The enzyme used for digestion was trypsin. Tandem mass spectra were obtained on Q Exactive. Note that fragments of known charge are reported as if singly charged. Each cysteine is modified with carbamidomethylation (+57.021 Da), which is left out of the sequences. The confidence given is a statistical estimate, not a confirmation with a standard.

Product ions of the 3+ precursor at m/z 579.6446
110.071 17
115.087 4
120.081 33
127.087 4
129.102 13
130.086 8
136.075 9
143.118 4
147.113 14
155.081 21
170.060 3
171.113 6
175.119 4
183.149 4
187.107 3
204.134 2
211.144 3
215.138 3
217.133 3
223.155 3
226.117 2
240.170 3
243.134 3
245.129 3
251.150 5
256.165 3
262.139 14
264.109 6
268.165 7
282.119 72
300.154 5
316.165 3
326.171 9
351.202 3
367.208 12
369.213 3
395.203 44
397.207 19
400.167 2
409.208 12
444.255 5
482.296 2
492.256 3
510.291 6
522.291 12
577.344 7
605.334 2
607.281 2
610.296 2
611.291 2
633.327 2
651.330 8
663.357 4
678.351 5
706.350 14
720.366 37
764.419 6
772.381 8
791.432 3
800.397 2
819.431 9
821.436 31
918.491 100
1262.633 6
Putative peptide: SGHIPLDVPGLEIFDK
P(correct): 0.99
Modifications: none | Molecular formula: C80H125N19O24 | Calculated monoisotopic mass: 1735.9145 Da | Mass error: -1.4 ppm | Explained intensity: 85% | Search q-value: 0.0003 | Measured neutral mass: 1735.912 Da
Fragment matches:
110.071 17 imm. H
115.087 4 n/a
120.081 33 imm. F
127.087 4 int PG-CO
129.102 13 y1-H2O
130.086 8 y1-NH3
136.075 9 n/a
143.118 4 int GL-CO
147.113 14 y1
155.081 21 int PG
170.060 3 n/a
171.113 6 int GL
175.119 4 n/a
183.149 4 int IP-CO
187.107 3 n/a
204.134 2 n/a
211.144 3 int IP
215.138 3 int LE-CO
217.133 3 n/a
223.155 3 int HI-CO
226.117 2 n/a
240.170 3 n/a
243.134 3 int LE
245.129 3 n/a
251.150 5 int HI
256.165 3 n/a
262.139 14 y2
264.109 6 b3-H2O
268.165 7 int PGL
282.119 72 b3
300.154 5 int GLE
316.165 3 n/a
326.171 9 y5^2
351.202 3 n/a
367.208 12 a4
369.213 3 n/a
395.203 44 b4
397.207 19 int PGLE
400.167 2 n/a
409.208 12 y3
444.255 5 n/a
482.296 2 n/a
492.256 3 b5
510.291 6 int PGLEI
522.291 12 y4
577.344 7 a6
605.334 2 b6
607.281 2 n/a
610.296 2 n/a
611.291 2 n/a
633.327 2 y5-H2O
651.330 8 y5
663.357 4 y12-NH3^2
678.351 5 n/a
706.350 14 n/a
720.366 37 b7
764.419 6 y6
772.381 8 n/a
791.432 3 n/a
800.397 2 n/a
819.431 9 b8
821.436 31 y7
918.491 100 y8
1262.633 6 n/a